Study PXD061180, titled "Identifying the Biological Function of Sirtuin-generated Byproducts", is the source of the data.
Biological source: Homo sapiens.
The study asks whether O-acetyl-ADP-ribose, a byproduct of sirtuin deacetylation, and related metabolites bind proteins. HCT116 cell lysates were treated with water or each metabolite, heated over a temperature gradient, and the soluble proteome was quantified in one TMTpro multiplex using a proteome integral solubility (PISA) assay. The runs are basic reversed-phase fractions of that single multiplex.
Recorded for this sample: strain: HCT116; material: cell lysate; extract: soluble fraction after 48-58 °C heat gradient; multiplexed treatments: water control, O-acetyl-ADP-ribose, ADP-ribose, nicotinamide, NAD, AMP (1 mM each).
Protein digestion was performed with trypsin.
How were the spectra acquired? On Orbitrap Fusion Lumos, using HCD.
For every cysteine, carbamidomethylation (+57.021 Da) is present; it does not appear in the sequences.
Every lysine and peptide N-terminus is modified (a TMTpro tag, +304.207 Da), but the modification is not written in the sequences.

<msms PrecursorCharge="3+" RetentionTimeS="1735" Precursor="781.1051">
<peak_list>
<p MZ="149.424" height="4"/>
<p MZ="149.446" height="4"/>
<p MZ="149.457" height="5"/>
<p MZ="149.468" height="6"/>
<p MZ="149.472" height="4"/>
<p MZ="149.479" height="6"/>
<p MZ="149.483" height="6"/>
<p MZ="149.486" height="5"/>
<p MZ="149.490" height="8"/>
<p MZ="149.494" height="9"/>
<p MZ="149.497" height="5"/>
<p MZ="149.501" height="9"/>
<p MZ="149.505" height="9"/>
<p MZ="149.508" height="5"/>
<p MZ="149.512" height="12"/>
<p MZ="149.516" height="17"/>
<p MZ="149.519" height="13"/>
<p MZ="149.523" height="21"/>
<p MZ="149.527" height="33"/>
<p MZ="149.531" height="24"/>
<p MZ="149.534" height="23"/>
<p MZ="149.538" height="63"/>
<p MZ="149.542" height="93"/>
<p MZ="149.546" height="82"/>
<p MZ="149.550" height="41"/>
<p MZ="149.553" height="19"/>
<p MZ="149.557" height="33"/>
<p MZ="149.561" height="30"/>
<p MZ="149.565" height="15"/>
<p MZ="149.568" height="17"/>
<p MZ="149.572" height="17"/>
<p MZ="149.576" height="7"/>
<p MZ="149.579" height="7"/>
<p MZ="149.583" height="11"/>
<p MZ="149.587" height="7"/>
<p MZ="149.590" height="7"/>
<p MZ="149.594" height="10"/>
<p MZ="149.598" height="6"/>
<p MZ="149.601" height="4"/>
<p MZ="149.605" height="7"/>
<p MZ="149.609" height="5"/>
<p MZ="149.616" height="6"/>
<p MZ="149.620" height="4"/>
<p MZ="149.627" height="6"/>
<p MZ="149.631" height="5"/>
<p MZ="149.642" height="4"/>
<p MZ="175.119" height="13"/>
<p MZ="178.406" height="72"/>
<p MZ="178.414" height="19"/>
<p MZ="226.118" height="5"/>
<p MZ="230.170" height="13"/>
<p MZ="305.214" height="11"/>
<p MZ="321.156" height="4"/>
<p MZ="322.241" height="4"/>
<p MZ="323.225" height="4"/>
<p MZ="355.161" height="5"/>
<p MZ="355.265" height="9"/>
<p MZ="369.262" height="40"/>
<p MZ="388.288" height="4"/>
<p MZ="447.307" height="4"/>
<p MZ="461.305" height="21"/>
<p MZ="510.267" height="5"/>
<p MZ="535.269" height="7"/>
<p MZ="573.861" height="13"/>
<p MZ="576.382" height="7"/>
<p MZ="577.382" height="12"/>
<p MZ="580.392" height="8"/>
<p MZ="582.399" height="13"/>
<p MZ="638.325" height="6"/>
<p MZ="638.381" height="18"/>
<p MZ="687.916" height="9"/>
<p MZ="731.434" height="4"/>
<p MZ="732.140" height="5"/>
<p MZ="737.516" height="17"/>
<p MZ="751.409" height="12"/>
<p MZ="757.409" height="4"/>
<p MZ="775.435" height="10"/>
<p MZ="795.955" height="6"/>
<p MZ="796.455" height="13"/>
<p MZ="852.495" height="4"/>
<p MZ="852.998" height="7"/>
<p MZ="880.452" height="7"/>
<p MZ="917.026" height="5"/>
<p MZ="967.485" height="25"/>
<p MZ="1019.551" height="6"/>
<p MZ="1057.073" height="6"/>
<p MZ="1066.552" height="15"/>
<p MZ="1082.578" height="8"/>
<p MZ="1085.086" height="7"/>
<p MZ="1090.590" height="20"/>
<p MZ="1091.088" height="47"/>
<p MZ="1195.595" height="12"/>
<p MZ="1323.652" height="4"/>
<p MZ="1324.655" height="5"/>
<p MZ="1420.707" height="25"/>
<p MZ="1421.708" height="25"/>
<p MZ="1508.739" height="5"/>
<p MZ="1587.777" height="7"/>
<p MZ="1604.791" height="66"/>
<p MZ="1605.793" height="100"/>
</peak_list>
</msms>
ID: KPSPQEVSELQATYR - 0.99
Formula: C91[13C]14H171N23[15N]4O32
Monoisotopic mass: 2340.2935 Da
Share of listed intensity explained: 32%
Backbone bonds with an ion: 11 of 14
Source protein: Activating signal cointegrator 1 (TRIP4, Q15650)
Taxon: Homo sapiens
Neutral mass: 2340.293 Da
Fragment ions:
| m/z | ion |
|---|---|
| 175.12 | y1 |
| 305.21 | tag ion |
| 321.16 | y2-NH3 |
| 355.16 | int PQE |
| 369.26 | b1++ |
| 461.31 | b3++ |
| 510.27 | y4 |
| 573.86 | b5++ |
| 638.33 | y5 |
| 638.38 | b6++ |
| 687.92 | b7++ |
| 731.43 | b8++ |
| 737.52 | b1 |
| 751.41 | y6 |
| 775.44 | parent-NH3+++ |
| 795.96 | b9++ |
| 852.50 | b10++ |
| 853.00 | b10++ isotope |
| 880.45 | y7 |
| 967.49 | y8 |
| 1066.55 | y9 |
| 1195.60 | y10 |
| 1323.65 | y11 |
| 1324.66 | y11 isotope |
| 1420.71 | y12 |
| 1421.71 | y12 isotope |
| 1587.78 | y14-NH3 |
| 1604.79 | y14 |
| 1605.79 | y14 isotope |